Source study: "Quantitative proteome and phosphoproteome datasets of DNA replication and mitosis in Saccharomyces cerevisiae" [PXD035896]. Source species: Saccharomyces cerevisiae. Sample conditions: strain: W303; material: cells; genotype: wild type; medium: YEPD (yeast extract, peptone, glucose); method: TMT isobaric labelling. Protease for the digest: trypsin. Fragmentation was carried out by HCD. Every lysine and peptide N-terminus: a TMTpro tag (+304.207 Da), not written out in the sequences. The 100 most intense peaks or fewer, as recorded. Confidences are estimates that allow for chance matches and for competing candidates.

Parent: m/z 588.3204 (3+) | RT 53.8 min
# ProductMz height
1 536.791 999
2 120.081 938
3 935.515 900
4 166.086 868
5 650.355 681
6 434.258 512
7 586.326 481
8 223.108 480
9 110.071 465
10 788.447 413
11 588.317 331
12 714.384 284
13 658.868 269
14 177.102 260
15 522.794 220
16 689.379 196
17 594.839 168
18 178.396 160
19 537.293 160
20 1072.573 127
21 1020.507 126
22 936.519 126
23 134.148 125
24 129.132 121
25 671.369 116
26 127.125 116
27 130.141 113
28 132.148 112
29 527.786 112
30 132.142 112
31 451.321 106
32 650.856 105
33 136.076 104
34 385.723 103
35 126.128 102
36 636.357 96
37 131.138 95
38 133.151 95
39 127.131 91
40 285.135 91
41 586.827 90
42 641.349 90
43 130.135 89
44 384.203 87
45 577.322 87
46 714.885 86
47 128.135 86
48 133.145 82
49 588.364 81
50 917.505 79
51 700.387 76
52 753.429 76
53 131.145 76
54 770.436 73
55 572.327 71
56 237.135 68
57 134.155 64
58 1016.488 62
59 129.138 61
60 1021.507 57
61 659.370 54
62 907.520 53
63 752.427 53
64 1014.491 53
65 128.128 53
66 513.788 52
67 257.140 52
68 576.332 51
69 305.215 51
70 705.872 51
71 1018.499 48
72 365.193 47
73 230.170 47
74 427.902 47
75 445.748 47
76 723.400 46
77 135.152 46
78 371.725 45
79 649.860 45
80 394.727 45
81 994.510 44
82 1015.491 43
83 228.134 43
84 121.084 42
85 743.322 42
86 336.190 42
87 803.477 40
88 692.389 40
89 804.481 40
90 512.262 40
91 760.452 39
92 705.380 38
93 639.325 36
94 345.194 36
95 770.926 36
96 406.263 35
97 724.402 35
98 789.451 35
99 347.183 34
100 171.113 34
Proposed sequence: EPGTVFHVQQLGF
Conf.: 0.99
Modifications: only the fixed ones; Chemical formula: C76[13C]7H124N18[15N]2O22; Share of listed intensity explained: 79%; Bonds covered: 10 of 12; Taxon: Saccharomyces cerevisiae; Neutral mass: 1761.939 Da; Termini: one end was not made by the enzyme
Labelled peaks:
166.09 → y1
223.11 → y2
336.19 → y3
434.26 → b1
689.38 → b4
788.45 → b5
935.52 → b6
1072.57 → b7
536.79 → b7²⁺
586.33 → b8²⁺
650.36 → b9²⁺
714.38 → b10²⁺
770.93 → b11²⁺
671.37 → b4-H2O
770.44 → b5-H2O
917.51 → b6-H2O
527.79 → b7-H2O²⁺
577.32 → b8-H2O²⁺
641.35 → b9-H2O²⁺
705.38 → b10-H2O²⁺
705.87 → b10-NH3²⁺
406.26 → a1
760.45 → a5
907.52 → a6
588.32 → p³⁺
171.11 → internal LG
228.13 → internal VQ
237.14 → internal HV
257.14 → internal FH-CO
285.14 → internal FH
365.19 → internal HVQ
384.20 → internal VFH
512.26 → internal FHVQ
639.33 → internal PGTVFH
110.07 → immonium H
120.08 → immonium F
305.22 → whole tag
126.13 → reporter
127.13 → reporter
127.13 → reporter
128.13 → reporter
128.14 → reporter
129.13 → reporter
129.14 → reporter
130.14 → reporter
130.14 → reporter
131.14 → reporter
131.15 → reporter
132.14 → reporter
132.15 → reporter
133.15 → reporter
133.15 → reporter
134.15 → reporter
134.16 → reporter
135.15 → reporter
121.08 → immonium F+i
537.29 → b7²⁺+i
586.83 → b8²⁺+i
650.86 → b9²⁺+i
714.89 → b10²⁺+i
789.45 → b5+i
936.52 → b6+i